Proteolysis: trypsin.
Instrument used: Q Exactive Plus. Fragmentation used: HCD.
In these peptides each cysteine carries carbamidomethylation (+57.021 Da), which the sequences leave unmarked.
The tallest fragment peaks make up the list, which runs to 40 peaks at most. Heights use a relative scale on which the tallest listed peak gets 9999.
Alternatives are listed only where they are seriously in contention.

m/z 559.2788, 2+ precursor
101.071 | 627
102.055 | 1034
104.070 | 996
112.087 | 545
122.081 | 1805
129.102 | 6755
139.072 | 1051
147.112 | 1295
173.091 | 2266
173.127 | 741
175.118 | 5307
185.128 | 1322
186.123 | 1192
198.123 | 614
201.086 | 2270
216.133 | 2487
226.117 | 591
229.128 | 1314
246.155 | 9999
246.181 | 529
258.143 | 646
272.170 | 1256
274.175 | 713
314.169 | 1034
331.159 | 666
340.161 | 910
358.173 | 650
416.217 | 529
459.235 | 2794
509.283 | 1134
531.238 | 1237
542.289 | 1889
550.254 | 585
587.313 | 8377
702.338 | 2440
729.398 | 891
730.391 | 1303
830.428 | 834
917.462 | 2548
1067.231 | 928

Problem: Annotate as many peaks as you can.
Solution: 175.12 is y1 +R, 587.31 is y5, 702.34 is y6 +D, 830.43 is y7 +K, 917.46 is y8 +S, 459.24 is y8++, 201.09 is b2 +AE, 416.22 is b4 +SK, 531.24 is b5 +D, 173.09 is a2, 331.16 is internal SKD, 102.06 is Imm-E, 112.09 is Imm-R-NH3

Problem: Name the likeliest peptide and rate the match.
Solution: AESKDPVSER - confident, 99%

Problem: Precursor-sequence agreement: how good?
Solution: Against the calculated m/z of 559.2778, the error is +1.7 ppm.